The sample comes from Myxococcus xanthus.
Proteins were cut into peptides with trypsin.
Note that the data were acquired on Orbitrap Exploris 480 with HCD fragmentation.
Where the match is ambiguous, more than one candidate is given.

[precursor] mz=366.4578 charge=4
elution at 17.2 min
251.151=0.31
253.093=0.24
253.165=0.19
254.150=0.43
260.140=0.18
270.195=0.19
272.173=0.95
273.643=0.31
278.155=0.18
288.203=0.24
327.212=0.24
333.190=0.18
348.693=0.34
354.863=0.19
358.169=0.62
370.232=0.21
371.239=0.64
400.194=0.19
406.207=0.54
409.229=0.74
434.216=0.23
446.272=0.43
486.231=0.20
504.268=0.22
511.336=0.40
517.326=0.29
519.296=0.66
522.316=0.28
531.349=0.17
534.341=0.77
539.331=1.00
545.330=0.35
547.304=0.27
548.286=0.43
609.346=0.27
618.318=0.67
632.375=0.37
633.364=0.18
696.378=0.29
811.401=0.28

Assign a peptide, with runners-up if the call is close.
* LRTPALDSSLHPR (confidence 99%)

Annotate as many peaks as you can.
253.165 (b2-NH3), 270.195 (b2), 272.173 (y2), 348.693 (y6^2), 371.239 (b3), 406.207 (y7^2), 409.229 (y3), 511.336 (a5), 522.316 (y4), 539.331 (b5), 609.346 (y5), 696.378 (y6), 811.401 (y7)

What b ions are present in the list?
b2, b3 and b5.

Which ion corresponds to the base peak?
Peak m/z 539.331 -> b5: the first 5 residues (LRTPA), charge 1+.